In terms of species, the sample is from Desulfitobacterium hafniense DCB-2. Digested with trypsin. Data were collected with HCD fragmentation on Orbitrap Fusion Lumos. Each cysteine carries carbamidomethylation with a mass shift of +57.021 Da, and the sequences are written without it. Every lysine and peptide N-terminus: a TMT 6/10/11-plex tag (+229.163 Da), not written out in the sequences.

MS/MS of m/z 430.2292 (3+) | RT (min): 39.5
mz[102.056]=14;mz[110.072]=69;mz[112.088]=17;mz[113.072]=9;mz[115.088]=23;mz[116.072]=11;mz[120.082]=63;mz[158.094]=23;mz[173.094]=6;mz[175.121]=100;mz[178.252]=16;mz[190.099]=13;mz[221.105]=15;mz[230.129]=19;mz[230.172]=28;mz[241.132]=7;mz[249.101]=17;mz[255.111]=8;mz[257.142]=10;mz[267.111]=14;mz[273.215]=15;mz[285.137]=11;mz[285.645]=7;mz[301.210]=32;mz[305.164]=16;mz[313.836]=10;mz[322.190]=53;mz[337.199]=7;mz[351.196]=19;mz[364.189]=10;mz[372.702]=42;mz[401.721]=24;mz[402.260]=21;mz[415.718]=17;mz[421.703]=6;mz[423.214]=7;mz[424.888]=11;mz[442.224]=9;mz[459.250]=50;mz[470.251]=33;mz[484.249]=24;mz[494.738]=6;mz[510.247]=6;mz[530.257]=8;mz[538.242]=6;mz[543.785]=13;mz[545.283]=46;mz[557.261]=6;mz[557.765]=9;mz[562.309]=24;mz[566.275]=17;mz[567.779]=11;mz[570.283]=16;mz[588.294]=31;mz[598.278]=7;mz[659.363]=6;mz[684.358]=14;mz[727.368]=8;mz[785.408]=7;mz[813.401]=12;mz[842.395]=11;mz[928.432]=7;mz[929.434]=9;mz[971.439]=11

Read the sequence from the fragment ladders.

The precursor m/z of 430.2292 at charge 3+ translates to a neutral mass of 1287.666 Da.

y series from the C-terminal end, starting value H2O + H+ (19.018):
y1 175.121: +156.103 = R
y2 322.190: +147.069 = F
y3 459.250: +137.060 = H
y4 588.294: +129.044 = E
The gap from the last y ion to the whole peptide (MH+) is 700.38, which corresponds to an unassigned stretch

b ladder from the N-terminus, baseline proton = 1.007:
b1 301.210: +300.203 = A with the terminal +229.16
b3 545.283: +244.073 = a gap that could be D + E, or M(+15.99) + P

Given the precursor mass, the b ion at 545.283 and the y ion at 588.294 break bonds that are 156.10 apart: R

So far the sequence reads A{244.073}REHFR, with masses in place of the unread parts.

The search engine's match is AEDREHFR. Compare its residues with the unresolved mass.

244.073: ED, 244.070 by calculation
The whole peptide comes to 1287.652 Da, against 1287.666 measured.

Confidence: very high
Ion assignments:
y1 +R: 175.121
y2 +F: 322.190
y3 +H: 459.250
y3++: 230.129
y4 +E: 588.294
y5++ +R: 372.702
y7++ +ED: 494.738
b1 +A: 301.210
b3 +ED: 545.283
b4++ +R: 351.196
b5++ +E: 415.718
b6++ +H: 484.249
y1-NH3: 158.094
y2-NH3: 305.164
y3-NH3: 442.224
y4-H2O: 570.283
y4-H2O++: 285.645
y5-NH3: 727.368
y5-NH3++: 364.189
y6-NH3: 842.395
y6-NH3++: 421.703
y7-NH3: 971.439
b4-NH3: 684.358
b5-NH3: 813.401
a1: 273.215
a2: 402.260
int EH-H2O: 249.101
int HF-CO: 257.142
int EH: 267.111
int HF: 285.137
int REH: 423.214
int DREH: 538.242
imm E: 102.056
imm H: 110.072
imm R-NH3: 112.088
imm F: 120.082
tag ion: 230.172